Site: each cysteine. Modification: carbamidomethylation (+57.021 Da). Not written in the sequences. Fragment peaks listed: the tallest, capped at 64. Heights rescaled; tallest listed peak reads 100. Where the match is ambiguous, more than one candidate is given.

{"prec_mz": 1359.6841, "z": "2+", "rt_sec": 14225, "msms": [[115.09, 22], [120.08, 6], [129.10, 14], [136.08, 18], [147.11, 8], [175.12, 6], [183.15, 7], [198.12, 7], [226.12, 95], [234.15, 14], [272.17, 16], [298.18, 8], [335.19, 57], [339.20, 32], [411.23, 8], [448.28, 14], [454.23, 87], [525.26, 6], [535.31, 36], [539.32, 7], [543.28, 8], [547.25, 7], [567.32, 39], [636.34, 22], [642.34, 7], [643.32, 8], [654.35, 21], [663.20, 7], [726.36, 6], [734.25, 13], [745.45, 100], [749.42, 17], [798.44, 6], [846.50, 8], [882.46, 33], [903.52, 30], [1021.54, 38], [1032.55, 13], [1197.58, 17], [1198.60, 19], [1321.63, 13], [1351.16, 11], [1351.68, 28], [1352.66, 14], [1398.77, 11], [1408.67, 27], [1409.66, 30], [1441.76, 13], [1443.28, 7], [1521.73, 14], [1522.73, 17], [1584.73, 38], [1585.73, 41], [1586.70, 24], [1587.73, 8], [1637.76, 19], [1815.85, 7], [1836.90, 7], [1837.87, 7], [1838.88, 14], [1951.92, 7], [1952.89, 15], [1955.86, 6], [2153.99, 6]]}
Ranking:
1. PQLDLSIDSLDLSCEEGTPLSITSK [99%]
Mods: only the fixed ones | Elemental formula: C115H192N28O45S | Calculated mass: 2717.3317 Da | Precursor error: +8.1 ppm | Share of listed intensity explained: 60% | Cleavages seen: 18 of 24 | From protein: Nuclear mitotic apparatus protein 1 (NUMA1, Q14980) | Protein positions: 1716-1740
Assignments: 147.11 (y1), 234.15 (y2), 335.19 (y3), 448.28 (y4), 535.31 (y5), 745.45 (y7), 846.50 (y8), 903.52 (y9), 1032.55 (y10), 1321.63 (y12), 1408.67 (y13), 1836.90 (y17), 1951.92 (y18), 226.12 (b2), 339.20 (b3), 454.23 (b4), 567.32 (b5), 654.35 (b6), 882.46 (b8), 1815.85 (b16), 129.10 (y1-H2O), 636.34 (b6-H2O), 749.42 (b7-H2O), 198.12 (a2), 539.32 (a5), 1351.16 (precursor-NH3++), 298.18 (int. PLS), 1409.66 (y13 M+1)

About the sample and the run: Source species: Homo sapiens. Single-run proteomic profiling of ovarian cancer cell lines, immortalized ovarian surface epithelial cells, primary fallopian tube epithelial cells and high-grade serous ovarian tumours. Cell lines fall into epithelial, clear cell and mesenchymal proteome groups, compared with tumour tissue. Proteins were subjected to digestion with trypsin. Peptides were fragmented with HCD.